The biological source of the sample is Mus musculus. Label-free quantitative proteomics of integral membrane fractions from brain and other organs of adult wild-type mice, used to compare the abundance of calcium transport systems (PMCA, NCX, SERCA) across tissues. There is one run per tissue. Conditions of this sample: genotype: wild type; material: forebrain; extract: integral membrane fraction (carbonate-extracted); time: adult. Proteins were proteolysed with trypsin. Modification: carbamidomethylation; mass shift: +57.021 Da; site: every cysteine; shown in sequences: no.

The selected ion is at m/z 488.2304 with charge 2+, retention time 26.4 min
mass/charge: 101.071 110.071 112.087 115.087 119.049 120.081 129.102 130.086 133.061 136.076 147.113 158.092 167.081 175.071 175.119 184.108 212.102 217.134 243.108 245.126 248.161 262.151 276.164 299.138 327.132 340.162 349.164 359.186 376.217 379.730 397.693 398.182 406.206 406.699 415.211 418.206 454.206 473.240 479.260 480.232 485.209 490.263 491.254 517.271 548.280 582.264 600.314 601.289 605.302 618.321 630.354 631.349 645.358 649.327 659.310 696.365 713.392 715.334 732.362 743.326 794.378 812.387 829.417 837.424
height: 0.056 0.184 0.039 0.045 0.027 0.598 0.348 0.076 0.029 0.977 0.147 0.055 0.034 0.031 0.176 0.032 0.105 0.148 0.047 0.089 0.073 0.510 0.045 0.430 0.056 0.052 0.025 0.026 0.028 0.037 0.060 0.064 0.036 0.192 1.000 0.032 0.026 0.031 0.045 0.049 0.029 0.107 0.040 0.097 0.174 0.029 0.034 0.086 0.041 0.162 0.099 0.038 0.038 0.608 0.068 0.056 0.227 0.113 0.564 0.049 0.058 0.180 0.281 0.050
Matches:
#1 YYTGTQSR (near certain, 99%)
Backbone bonds with an ion: 6 of 7; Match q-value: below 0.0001; Source protein: Adhesion G protein-coupled receptor L1 (Adgrl1, Q80TR1); Order not shown by the fragments: T5-Q6
Fragment annotation: 175.119 is y1, 262.151 is y2, 491.254 is y4, 548.280 is y5, 649.327 is y6, 812.387 is y7, 406.699 is y7^2+, 327.132 is b2, 485.209 is b4, 158.092 is y1-17, 245.126 is y2-17, 473.240 is y4-18, 794.378 is y7-18, 397.693 is y7-18^2+, 398.182 is y7-17^2+, 299.138 is a2, 101.071 is imm Q, 112.087 is imm R-17, 136.076 is imm Y
Apparently also in the isolation window: FPNQNQTK (2+), giving 147.113 is y1, 248.161 is y2, 376.217 is y3, 490.263 is y4, 618.321 is y5, 732.362 is y6, 829.417 is y7